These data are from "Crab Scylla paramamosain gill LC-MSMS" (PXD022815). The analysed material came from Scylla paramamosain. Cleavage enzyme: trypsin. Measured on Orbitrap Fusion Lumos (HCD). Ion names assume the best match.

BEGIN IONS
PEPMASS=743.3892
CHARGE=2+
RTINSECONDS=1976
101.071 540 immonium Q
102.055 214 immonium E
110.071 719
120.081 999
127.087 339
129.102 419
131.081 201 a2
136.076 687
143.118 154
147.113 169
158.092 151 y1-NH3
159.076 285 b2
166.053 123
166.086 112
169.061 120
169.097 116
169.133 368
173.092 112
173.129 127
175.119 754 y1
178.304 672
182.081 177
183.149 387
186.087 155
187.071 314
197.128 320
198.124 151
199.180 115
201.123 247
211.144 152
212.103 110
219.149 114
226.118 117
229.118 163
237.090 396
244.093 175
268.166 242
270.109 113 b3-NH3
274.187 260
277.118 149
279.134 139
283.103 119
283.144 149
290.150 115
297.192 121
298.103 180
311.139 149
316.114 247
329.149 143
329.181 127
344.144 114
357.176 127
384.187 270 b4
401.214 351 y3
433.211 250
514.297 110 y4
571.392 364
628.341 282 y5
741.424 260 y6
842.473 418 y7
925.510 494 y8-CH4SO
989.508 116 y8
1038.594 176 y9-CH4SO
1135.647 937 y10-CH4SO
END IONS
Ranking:
  SAQPIM(+15.99)TINLPER (confidence 99%)
Elemental formula: C63H108N18O21S; Theoretical neutral mass: 1484.7657 Da; Source protein: mRNA export factor (O3P69_004055, A0AAW0UIK4); Organism: Scylla paramamosain